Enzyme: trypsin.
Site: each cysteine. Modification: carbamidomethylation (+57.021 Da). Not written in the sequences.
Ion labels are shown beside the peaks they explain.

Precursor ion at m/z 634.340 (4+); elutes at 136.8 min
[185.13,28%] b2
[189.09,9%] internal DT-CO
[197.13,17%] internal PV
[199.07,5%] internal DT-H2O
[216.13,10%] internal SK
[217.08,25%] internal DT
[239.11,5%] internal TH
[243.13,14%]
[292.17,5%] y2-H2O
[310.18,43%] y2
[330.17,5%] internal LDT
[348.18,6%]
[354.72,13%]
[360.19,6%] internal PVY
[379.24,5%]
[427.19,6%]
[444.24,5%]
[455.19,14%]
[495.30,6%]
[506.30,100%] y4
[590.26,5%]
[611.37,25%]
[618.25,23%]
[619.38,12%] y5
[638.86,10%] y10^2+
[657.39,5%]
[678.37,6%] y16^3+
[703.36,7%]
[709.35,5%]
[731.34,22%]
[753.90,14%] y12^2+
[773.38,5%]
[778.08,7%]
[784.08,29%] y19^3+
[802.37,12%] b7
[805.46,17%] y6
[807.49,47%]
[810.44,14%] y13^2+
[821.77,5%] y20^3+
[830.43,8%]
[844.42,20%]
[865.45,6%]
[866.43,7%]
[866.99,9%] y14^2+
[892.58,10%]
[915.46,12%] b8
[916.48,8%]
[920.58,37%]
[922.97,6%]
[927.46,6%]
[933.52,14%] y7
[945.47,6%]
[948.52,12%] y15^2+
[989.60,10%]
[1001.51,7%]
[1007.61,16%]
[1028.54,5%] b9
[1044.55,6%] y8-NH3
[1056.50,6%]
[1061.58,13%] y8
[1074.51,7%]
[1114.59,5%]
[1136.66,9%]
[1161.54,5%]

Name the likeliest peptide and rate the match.
ALDTTHYILTESKQQWIPVYK
Estimated probability: 99%

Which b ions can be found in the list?
b2, b7, b8 and b9.

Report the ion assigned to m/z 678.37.
Identity of m/z 678.37: y16^3+ - the last 16 residues (HYILTESKQQWIPVYK), charge 3+.